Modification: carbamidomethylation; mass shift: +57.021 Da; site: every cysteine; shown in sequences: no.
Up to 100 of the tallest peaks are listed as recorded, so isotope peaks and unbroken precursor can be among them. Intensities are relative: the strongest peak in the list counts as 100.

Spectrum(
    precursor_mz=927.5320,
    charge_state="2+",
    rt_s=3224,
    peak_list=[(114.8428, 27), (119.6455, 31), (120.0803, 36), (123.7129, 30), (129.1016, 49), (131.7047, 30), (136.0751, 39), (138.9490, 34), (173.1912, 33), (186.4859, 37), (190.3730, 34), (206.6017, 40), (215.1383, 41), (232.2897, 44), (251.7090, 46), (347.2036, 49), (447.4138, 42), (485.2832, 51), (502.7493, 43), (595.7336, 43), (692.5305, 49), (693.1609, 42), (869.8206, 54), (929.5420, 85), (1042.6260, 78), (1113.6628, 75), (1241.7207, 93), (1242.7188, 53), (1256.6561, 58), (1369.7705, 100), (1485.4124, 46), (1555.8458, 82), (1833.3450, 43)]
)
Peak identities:
347.2036  y3 +ATR
929.5420  y8
1042.6260  y9 +L
1113.6628  y10 +A
1241.7207  y11 +Q
1369.7705  y12 +Q
1555.8458  y13 +W
485.2832  b4
1242.7188  y11+i
Proposed peptides:
1. GKLWQQALQDILIATR, strong, 90%
Modifications: none | Mass error: -1.5 ppm | Bonds covered: 7 of 15 | Source protein: Serine protease (CTM53_09020, A0AAJ3RP57) | Precursor neutral mass: 1853.049 Da

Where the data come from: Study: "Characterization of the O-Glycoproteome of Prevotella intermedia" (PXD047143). Sample origin: Prevotella intermedia ATCC 25611 = DSM 20706. The sample: strain: ATCC 25611. The digestion used trypsin. The instrument in this experiment was Orbitrap Fusion Lumos.